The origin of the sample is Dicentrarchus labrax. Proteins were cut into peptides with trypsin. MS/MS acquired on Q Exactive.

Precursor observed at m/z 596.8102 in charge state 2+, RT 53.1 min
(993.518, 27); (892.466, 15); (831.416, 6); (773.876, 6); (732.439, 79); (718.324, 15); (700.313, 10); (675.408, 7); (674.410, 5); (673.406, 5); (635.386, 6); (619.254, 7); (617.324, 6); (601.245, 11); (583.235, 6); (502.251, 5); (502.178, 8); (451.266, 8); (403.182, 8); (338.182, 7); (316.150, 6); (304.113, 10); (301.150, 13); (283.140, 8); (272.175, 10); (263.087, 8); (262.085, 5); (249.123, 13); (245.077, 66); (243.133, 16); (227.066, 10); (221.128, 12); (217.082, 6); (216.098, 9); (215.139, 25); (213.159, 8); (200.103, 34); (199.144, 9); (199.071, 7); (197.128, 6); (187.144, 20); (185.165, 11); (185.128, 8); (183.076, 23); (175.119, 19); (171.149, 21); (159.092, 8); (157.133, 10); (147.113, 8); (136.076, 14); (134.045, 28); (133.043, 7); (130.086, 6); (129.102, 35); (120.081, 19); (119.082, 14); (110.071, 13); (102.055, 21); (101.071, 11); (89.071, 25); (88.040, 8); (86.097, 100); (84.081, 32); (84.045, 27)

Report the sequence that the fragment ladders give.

At charge 2+, a precursor m/z of 596.8102 gives a neutral mass of 1191.606 Da.

Series: y; read from: C-terminus; start: water plus a proton (19.018):
y1 175.119: +156.101 = R
y2 338.182: +163.063 = Y
y3 451.266: +113.084 = L/I
y5 635.386: +184.120 = maybe A + L/I; order not shown
y6 732.439: +97.053 = P
y7 892.466: +160.027 = C(+57.02)
y8 993.518: +101.052 = T
From the last y ion to the whole peptide (MH+): 199.10 = maybe A + Q; order not shown

b-ion series, N-terminus onward, starting at 1.007 (a proton):
b2 200.103: +199.096 = maybe A + Q; order not shown
b3 301.150: +101.047 = T

Together the steps give <199.096>TC[Carbamidomethyl]P<184.120>LYR, with each open stretch written as its mass. Mass does not tell L from I, so L stands for either.

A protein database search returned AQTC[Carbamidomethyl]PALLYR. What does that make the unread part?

- AQ: calculated 199.096, observed 199.096
- AL: calculated 184.121, observed 184.120
Total: 1191.607 Da calculated, 1191.606 Da from the precursor.

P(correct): 99%
What each peak is:
y1+	175.119
y2+	338.182
y3+	451.266
y5+	635.386
y6+	732.439
y7+	892.466
y8+	993.518
b2+	200.103
b3+	301.150
b2-NH3+	183.076
b3-H2O+	283.140
imm Q-NH3	84.045
imm L/I	86.097
imm Q	101.071
imm C(cam)	133.043
imm Y	136.076